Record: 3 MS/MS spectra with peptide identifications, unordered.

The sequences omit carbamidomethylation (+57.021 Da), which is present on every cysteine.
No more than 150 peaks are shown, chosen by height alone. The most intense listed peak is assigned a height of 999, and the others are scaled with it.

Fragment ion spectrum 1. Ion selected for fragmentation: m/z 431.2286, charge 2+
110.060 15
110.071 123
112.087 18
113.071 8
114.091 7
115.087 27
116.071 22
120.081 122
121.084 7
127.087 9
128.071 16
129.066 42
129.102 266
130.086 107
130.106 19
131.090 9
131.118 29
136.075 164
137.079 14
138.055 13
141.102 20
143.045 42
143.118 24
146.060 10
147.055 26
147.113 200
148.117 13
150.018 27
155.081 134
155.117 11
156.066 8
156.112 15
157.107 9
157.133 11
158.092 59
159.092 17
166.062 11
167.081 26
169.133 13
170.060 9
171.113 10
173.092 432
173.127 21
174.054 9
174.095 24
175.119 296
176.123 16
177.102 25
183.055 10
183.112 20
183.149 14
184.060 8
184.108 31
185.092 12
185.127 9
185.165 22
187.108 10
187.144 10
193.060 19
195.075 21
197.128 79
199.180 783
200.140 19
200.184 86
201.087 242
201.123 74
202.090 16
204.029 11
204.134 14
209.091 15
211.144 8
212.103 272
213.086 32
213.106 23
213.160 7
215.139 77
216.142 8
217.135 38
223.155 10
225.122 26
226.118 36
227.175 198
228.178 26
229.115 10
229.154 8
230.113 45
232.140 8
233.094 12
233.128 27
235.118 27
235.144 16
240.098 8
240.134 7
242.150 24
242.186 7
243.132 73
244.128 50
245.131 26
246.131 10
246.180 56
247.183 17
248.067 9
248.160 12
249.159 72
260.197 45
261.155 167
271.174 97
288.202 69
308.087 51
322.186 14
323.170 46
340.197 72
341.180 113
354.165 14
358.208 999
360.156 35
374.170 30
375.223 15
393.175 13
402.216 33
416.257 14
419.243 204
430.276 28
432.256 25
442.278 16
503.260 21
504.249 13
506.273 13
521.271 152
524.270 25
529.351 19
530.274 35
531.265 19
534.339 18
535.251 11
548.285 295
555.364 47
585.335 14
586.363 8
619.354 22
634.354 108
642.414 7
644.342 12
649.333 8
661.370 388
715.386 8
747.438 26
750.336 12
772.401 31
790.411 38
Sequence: AEIEMLR (confidence 99%)
Fragment assignments: 173.09 a2, 661.37 y5, 175.12 y1, 548.29 y4, 201.09 b2, 419.24 y3, 271.17 y2-NH3, 288.20 y2, 158.09 y1-NH3, 790.41 y6, 530.27 y4-H2O, 402.22 y3-NH3, 772.40 y6-H2O, 374.17 IEM internal, 174.10 a2 13C, 112.09 R-NH3 immonium, 176.12 y1 13C, 202.09 b2 13C, 322.19 y5-H2O^2, 644.34 y5-NH3, 157.11 y1-H2O

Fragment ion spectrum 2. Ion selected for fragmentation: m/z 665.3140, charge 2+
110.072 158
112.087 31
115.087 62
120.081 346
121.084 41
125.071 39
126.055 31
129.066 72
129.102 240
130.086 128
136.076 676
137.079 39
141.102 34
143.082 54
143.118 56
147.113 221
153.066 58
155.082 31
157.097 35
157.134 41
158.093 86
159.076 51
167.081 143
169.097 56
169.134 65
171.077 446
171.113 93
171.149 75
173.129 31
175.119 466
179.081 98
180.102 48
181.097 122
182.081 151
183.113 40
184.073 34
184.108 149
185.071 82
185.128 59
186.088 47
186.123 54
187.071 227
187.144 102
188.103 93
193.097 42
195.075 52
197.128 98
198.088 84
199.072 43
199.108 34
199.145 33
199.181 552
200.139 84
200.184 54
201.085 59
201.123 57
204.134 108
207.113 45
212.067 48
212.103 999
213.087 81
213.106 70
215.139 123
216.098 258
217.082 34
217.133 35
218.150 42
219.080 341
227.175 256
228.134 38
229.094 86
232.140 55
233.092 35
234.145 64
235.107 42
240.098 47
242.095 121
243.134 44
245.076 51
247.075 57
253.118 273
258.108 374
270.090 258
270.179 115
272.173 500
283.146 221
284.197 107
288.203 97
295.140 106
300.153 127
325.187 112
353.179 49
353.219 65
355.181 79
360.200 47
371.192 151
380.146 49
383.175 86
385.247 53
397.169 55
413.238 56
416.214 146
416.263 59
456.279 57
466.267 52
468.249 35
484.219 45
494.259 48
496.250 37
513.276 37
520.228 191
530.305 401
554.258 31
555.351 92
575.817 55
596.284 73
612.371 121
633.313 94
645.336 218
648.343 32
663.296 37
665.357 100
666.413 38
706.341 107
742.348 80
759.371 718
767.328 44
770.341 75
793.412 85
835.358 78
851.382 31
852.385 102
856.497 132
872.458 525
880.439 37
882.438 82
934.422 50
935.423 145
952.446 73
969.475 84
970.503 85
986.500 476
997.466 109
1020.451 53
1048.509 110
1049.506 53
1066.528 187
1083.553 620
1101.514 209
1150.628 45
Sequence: DMPNINDNQIR (confidence 99%)
Fragment assignments: 759.37 y6, 1083.55 y9, 872.46 y7, 986.50 y8, 175.12 y1, 530.31 y4, 219.08 a2, 645.34 y5, 1066.53 y9-NH3, 325.19 PNI internal, 288.20 y2, 158.09 y1-NH3, 969.48 y8-NH3, 742.35 y6-NH3, 416.26 y3, 247.08 b2, 513.28 y4-NH3, 554.26 PNIND internal, 112.09 R-NH3 immonium

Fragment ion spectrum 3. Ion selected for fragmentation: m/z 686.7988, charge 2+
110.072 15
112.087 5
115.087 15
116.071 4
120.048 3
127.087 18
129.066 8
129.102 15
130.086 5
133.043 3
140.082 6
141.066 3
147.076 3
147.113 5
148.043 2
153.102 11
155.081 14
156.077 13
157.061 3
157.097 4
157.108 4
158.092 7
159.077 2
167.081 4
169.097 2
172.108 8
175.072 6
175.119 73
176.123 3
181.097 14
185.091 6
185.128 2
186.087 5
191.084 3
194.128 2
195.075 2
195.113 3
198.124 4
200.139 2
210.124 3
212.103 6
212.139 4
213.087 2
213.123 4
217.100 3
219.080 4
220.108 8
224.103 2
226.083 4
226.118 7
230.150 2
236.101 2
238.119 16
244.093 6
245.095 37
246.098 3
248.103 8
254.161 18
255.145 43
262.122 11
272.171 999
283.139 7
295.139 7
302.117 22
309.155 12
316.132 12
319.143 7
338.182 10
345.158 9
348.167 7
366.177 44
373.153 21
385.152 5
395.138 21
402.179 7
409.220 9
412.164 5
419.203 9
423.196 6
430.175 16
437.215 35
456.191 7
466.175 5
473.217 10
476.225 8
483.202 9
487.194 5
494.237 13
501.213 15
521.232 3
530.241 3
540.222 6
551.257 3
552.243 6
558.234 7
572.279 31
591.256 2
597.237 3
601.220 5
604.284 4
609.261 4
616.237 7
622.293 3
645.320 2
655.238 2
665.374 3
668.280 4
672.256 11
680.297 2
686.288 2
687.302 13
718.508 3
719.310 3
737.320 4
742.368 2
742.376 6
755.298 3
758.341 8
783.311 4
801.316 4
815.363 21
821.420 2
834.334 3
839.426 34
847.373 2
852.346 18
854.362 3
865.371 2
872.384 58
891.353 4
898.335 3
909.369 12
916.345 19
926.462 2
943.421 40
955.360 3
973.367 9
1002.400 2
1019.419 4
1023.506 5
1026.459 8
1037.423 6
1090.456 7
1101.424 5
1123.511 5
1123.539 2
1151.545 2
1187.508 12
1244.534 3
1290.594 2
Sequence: GAGPM[Oxidation]AGGADGAGDPR (confidence 90%)
Fragment assignments: 272.17 y2, 175.12 y1, 872.38 y10, 366.18 b5-CH4SO, 255.15 y2-NH3, 943.42 y11, 245.10 PM[Oxidation] internal, 437.22 b6-CH4SO, 572.28 y6, 302.12 GPM[Oxidation] internal, 373.15 AGPM[Oxidation] internal, 815.36 y9, 127.09 GP-CO internal, 254.16 y2-H2O, 430.18 b5, 501.21 b6, 155.08 GP internal, 494.24 b7-CH4SO, 316.13 PM[Oxidation]A internal, 1187.51 y13, 473.22 a6, 483.20 b6-H2O, 129.07 b2, 1026.46 y12-CH4SO, 758.34 y8, 402.18 a5, 558.23 b7, 1090.46 y12, 283.14 b4, 158.09 a3, 226.12 AGP internal, 1037.42 b14-CH4SO, 540.22 b7-H2O, 244.09 GAD internal, 185.09 DP-CO internal, 1123.51 y13-CH4SO, 112.09 R-NH3 immonium, 186.09 b3, 412.16 b5-H2O, 1101.42 b14, 737.32 b10-CH4SO, 157.11 y1-H2O, 801.32 b10, 668.28 b9-H2O, 783.31 b10-H2O, 219.08 M[Oxidation]A internal, 246.10 PM[Oxidation] internal 13C, 551.26 b8-CH4SO, 191.08 M[Oxidation]A-CO internal, 176.12 y1 13C, 622.29 b9-CH4SO, 217.10 PM[Oxidation]-CO internal, 530.24 a7, 1244.53 y14, 213.09 DP internal

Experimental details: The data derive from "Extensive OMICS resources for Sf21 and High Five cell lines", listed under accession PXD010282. Organisms in this study: Spodoptera frugiperda and Trichoplusia ni. The protease used was trypsin. These are deconvoluted peaks, so an ion of higher charge, the precursor included, can appear at its 1+ m/z.